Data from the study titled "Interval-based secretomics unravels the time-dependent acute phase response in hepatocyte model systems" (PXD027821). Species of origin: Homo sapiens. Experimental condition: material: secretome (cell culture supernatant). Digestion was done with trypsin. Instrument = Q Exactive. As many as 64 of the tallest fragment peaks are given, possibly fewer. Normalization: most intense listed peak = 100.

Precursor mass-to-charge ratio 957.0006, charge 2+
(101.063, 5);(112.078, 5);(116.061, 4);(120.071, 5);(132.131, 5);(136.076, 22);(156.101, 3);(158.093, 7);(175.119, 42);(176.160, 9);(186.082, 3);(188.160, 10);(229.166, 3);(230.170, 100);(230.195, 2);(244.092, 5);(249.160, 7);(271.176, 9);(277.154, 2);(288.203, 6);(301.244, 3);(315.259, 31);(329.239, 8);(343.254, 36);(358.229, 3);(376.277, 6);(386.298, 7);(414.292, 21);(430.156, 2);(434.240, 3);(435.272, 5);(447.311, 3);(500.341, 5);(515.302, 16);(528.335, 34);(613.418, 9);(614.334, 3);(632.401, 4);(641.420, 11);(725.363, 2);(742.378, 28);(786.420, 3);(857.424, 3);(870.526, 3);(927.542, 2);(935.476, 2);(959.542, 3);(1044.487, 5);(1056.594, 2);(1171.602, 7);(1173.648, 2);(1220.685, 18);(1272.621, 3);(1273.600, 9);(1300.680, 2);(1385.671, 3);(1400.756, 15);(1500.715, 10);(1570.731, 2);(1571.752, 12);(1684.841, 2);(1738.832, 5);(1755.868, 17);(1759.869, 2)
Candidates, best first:
#1 (tmt)-LANLTQGEDQYYLR (0.99)
Formula: C82[13C]4H134N21[15N]O27
Theoretical neutral mass: 1911.9893 Da
Intensity explained: 59%
Bonds covered: 10 of 13
Precursor neutral mass: 1911.987 Da
Order taken from the database: T5-Q6, D9-Q10
Fragment assignments:
(101.063, 5) = n/a;(112.078, 5) = n/a;(116.061, 4) = n/a;(120.071, 5) = n/a;(132.131, 5) = n/a;(136.076, 22) = Y immonium;(156.101, 3) = n/a;(158.093, 7) = y1-NH3;(175.119, 42) = y1;(176.160, 9) = n/a;(186.082, 3) = n/a;(188.160, 10) = n/a;(229.166, 3) = n/a;(230.170, 100) = intact tag;(230.195, 2) = n/a;(244.092, 5) = internal DQ;(249.160, 7) = internal YL-CO;(271.176, 9) = y2-NH3;(277.154, 2) = internal YL;(288.203, 6) = y2;(301.244, 3) = n/a;(315.259, 31) = a1;(329.239, 8) = n/a;(343.254, 36) = b1;(358.229, 3) = n/a;(376.277, 6) = n/a;(386.298, 7) = a2;(414.292, 21) = b2;(430.156, 2) = internal QGED;(434.240, 3) = y3-NH3;(435.272, 5) = n/a;(447.311, 3) = n/a;(500.341, 5) = a3;(515.302, 16) = n/a;(528.335, 34) = b3;(613.418, 9) = n/a;(614.334, 3) = y4;(632.401, 4) = n/a;(641.420, 11) = b4;(725.363, 2) = y5-NH3;(742.378, 28) = n/a;(786.420, 3) = n/a;(857.424, 3) = y6;(870.526, 3) = b6;(927.542, 2) = b7;(935.476, 2) = n/a;(959.542, 3) = n/a;(1044.487, 5) = n/a;(1056.594, 2) = b8;(1171.602, 7) = n/a;(1173.648, 2) = n/a;(1220.685, 18) = n/a;(1272.621, 3) = n/a;(1273.600, 9) = n/a;(1300.680, 2) = n/a;(1385.671, 3) = y11;(1400.756, 15) = n/a;(1500.715, 10) = n/a;(1570.731, 2) = n/a;(1571.752, 12) = n/a;(1684.841, 2) = n/a;(1738.832, 5) = n/a;(1755.868, 17) = n/a;(1759.869, 2) = n/a